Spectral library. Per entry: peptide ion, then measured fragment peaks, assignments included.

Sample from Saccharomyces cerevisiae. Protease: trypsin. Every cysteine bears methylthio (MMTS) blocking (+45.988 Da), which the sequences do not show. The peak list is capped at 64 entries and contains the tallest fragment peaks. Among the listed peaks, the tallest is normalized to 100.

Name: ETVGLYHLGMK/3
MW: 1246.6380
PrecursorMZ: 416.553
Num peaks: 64
102.056 27 a1
104.054 20 imm M
110.072 26 imm H
120.081 100
129.103 57 y1-H2O
130.087 30 y1-NH3
133.087 19
136.076 58 imm Y
140.071 33
143.118 58
147.113 53 y1
157.063 7
158.095 9
159.076 9
167.081 9
171.115 23
173.129 21
174.055 9
175.073 8
175.120 8
181.098 7
185.093 24
195.082 7
197.131 8
199.110 19
201.125 21
203.104 8 a2
213.089 15 b2-H2O
215.140 11
239.113 14
241.121 24
256.096 18
260.198 8
274.106 21
276.164 7
282.149 8
284.102 8
284.163 10
293.163 14 y5^2
294.145 7
300.038 9
310.142 28
317.149 7
327.970 14
328.150 58
335.176 16 y3
344.979 16
345.980 57
346.975 37
353.184 13
374.698 18 y6^2
381.178 17
386.162 16
399.189 17
431.240 10 y7^2
448.262 28 y4
459.750 50 y8^2
471.241 9 internal GLYH
502.323 9
585.320 39 y5
602.275 7
641.342 12
748.382 46 y6
918.490 20 y8
ID confidence: 0.99

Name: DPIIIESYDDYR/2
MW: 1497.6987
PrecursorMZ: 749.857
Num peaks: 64
110.072 4
120.081 5
129.103 3
136.076 3 imm Y
147.113 2
159.092 6
167.083 1
171.078 2
173.129 3
175.120 7 y1
183.150 6 internal PI-CO
185.093 13 a2
192.033 2
196.061 2
199.181 7 internal II-CO
201.125 3
211.145 7 internal PI
213.088 27 b2
216.099 6
227.177 4 internal II
228.100 1
298.177 6 a3
308.162 6 b3-H2O
321.158 2 y2-NH3
324.229 3 internal PII
326.172 69 b3
338.184 41 y2
341.219 2
402.134 1
411.262 5 a4
439.257 23 b4
453.211 10 y3
481.157 1 internal SYDD
486.291 2
552.344 4 b5
558.329 1
568.233 3 y4
651.322 2
681.385 2 b6
691.351 1
731.299 8 y5
732.315 2
766.353 2
809.879 1
818.334 31 y6
841.874 1
845.398 2
854.414 1
855.422 1
908.459 2
918.414 2
929.367 7 y7-H2O
947.378 54 y7
1024.445 1
1042.461 2 y8-H2O
1056.501 1
1057.488 1
1060.462 100 y8
1079.507 1
1155.543 3 y9-H2O
1173.546 64 y9
1182.622 3
1286.630 11 y10
1346.587 1
ID confidence: 0.99

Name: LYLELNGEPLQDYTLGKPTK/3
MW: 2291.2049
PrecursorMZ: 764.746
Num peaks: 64
101.071 14 imm Q
102.055 21 imm E
110.071 26
120.081 93
129.103 44 y1-H2O
130.087 9 y1-NH3
136.076 100 imm Y
147.113 17 y1
159.077 9
159.093 11
159.113 18
173.129 29
175.121 12
183.150 10
187.109 9
199.073 8
199.181 29
201.124 19
211.145 8
215.141 13
217.083 12
227.104 9
227.177 7
243.135 16
248.163 11 y2
249.161 71 a2
272.165 10
277.156 41 b2
285.136 11
339.206 8 internal PLQ
341.220 12
345.215 20 y3
347.231 7
390.238 9 b3
497.327 8
530.333 9 y5
566.367 11
581.292 7
636.351 16
680.880 20 y12^2
681.384 31 y12^2 iso1
702.318 8
715.324 13
717.416 9
740.431 14
744.463 10 y7
748.338 10
774.413 8
779.459 18
790.430 12
860.496 9
879.469 7
907.527 9 y8
924.475 9
937.468 10
952.480 7
975.522 27
1022.553 13 y9
1088.602 11
1108.546 9
1151.608 8
1244.671 11
1360.751 18 y12
1361.756 40
ID confidence: 0.99

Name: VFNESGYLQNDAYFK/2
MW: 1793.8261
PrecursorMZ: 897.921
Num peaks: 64
101.072 12 imm Q
110.072 12
120.081 100 imm F
129.103 46 y1-H2O
130.066 11
130.087 16 y1-NH3
136.076 43 imm Y
147.113 32 y1
159.093 46
159.114 10
173.129 9
175.120 13
185.130 8
199.110 9
199.182 9
201.125 12
204.135 9
216.099 21
219.150 65 a2
226.084 19
227.104 20
244.093 35
247.146 39 b2
262.119 27
294.182 27 y2
298.178 13
326.175 10
331.128 9 internal NES
354.180 13
361.189 22 b3
382.175 17
391.164 12 internal FNE
431.217 11
457.245 18 y3
500.283 17
528.285 17 y4
643.313 11 y5
661.312 23
720.377 9
757.349 22 y6
758.357 23
785.400 12
847.382 19
868.392 18 y7-NH3
885.414 22 y7
886.415 27
996.526 11
997.525 12
998.504 35 y8
999.500 45
1012.503 11
1161.552 11 y9
1162.567 23
1181.635 13
1218.595 24 y10
1219.585 47
1288.597 8 y11-NH3
1295.691 12
1305.621 22 y11
1306.613 56
1435.682 17
1532.694 9
1549.709 21
1574.732 19
ID confidence: 0.99